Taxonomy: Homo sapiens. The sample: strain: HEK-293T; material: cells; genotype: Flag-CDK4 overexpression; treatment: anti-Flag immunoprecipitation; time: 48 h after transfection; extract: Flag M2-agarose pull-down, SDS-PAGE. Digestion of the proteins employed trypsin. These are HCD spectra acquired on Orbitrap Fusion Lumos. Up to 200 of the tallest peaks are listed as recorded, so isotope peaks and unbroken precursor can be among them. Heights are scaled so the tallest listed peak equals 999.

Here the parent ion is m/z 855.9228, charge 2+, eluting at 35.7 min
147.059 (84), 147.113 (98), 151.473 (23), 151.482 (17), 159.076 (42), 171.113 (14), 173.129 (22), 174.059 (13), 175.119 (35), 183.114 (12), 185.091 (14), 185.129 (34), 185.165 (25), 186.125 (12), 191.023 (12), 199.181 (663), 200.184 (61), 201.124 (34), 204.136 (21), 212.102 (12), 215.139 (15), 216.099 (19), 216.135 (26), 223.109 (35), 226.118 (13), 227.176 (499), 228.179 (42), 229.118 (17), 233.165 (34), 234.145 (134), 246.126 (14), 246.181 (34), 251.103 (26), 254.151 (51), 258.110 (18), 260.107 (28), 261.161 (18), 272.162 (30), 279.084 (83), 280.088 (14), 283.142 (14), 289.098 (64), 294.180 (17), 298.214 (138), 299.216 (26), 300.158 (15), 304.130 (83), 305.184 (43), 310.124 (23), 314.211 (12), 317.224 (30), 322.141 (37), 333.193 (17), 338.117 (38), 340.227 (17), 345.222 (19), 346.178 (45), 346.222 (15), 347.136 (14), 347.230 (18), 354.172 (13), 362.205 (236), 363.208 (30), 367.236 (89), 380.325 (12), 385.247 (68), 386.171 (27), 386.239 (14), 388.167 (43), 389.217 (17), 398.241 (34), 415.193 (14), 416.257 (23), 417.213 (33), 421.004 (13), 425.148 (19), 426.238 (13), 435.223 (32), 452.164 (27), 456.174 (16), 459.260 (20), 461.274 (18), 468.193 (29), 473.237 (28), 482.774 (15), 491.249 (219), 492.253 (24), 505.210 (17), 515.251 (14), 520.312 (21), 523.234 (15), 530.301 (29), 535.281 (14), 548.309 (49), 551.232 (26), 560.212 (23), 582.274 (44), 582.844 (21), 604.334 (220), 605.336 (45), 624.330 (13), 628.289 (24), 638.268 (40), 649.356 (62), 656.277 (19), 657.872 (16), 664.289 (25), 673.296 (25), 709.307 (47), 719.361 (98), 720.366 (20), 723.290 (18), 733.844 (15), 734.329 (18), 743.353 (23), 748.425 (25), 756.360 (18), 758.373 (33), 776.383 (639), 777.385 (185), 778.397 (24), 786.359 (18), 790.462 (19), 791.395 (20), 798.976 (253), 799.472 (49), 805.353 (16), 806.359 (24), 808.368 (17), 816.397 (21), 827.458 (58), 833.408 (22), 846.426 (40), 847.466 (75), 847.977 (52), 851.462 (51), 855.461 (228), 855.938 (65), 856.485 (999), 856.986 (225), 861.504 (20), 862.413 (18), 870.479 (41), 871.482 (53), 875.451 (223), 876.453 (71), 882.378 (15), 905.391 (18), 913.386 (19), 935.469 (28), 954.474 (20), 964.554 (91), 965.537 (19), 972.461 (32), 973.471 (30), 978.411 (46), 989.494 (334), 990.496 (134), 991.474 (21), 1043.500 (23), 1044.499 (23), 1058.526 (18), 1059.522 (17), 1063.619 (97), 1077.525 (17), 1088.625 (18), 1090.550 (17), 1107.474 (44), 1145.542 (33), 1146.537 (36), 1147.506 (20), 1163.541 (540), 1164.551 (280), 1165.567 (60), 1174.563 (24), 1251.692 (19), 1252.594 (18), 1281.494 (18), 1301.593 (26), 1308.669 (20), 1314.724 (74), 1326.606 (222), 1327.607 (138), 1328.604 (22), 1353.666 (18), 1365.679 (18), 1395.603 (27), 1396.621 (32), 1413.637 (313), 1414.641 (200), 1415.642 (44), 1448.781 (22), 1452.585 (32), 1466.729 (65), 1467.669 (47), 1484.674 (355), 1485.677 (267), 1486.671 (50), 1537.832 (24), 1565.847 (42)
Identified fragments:
a2 199.18
y8 776.38
y11 1163.54
b2 227.18
y14 1484.67
y10 989.49
y13 1413.64
y11 13C 1164.55
y14 13C 1485.68
y4 362.21
y9 875.45
y12 1326.61
y6 604.33
y5 491.25
y13 13C 1414.64
y8 13C 777.39
b3 298.21
y12 13C 1327.61
y2 234.15
y10 13C 990.50
y7 719.36
y1 147.11
b4-18 367.24
int. ASY-18 304.13
y9 13C 876.45
b4 385.25
int. C[Propionamide]N 289.10
a2 13C 200.18
int. IAS-18 254.15
y14 13C2 1486.67
b5 548.31
y6 13C 605.34
y11^2 582.27
y13 13C2 1415.64
int. C[Propionamide]NV 388.17
y3 305.18
b2 13C 228.18
int. AS 159.08
int. YC[Propionamide] 338.12
int. ASY 322.14
int. SY-28 223.11
int. DI-28 201.12
int. IA 185.13
y8-18 758.37
int. IASY 435.22
y13-17 1396.62
y10-17 972.46
int. IAS 272.16
y4 13C 363.21
y10-17 13C 973.47
b5-18 530.30
y5-18 473.24
b8 935.47
int. NVGD 386.17
int. YC[Propionamide]N 452.16
int. YC[Propionamide]NV 551.23
int. SY 251.10
y2-18 216.14
b3 13C 299.22
y5 13C 492.25
int. YC[Propionamide]-28 310.12
y12 13C2 1328.60
a5 520.31
y7 13C 720.37
int. GAS 216.10
int. SYC[Propionamide] 425.15
y14-17^2 734.33
int. EGA 258.11
int. DI 229.12
int. IEG 300.16
Proposed peptides:
* LIASYC[Propionamide]NVGDIEGASK 90%
Formula: C73H119N19O26S | Monoisotopic mass: 1709.8294 Da | Precursor error: +0.9 ppm | Matched intensity: 61% | Backbone bonds with an ion: 14 of 15 | Organism: Homo sapiens | Measured neutral mass: 1709.831 Da